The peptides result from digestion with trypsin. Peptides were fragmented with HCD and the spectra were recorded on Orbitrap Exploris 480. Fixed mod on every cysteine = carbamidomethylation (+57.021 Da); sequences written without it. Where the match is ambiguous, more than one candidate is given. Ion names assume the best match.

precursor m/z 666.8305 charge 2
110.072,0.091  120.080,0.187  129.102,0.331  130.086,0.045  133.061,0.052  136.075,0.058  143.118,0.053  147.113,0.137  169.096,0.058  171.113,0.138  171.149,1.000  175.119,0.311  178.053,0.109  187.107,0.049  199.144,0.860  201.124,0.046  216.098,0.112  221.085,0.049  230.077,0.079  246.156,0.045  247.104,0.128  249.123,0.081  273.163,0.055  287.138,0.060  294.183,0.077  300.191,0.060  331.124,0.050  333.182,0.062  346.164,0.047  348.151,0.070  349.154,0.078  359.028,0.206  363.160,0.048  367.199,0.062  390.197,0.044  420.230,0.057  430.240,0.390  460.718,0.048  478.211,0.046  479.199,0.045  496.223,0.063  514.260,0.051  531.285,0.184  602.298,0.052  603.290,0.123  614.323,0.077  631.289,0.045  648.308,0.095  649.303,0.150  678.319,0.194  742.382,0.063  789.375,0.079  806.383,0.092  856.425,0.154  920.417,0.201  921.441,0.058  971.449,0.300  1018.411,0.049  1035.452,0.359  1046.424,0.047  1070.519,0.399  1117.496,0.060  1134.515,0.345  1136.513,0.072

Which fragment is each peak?
ion	m/z
y1+	175.119
y2+	246.156
y3+	333.182
y4+	430.240
y5+	531.285
y6+	678.319
y7+	806.383
y8+	920.417
y8++	460.718
y9+	1035.452
y10+	1134.515
b2+	199.144
y5-NH3+	514.260
y6-CH4SO+	614.323
y7-CH4SO+	742.382
y8-CH4SO+	856.425
y9-CH4SO+	971.449
y9-NH3+	1018.411
y10-CH4SO+	1070.519
y10-NH3+	1117.496
a2+	171.149
internal DN	230.077

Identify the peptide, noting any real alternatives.
VVVDNQM(+15.99)TPSAR (99%)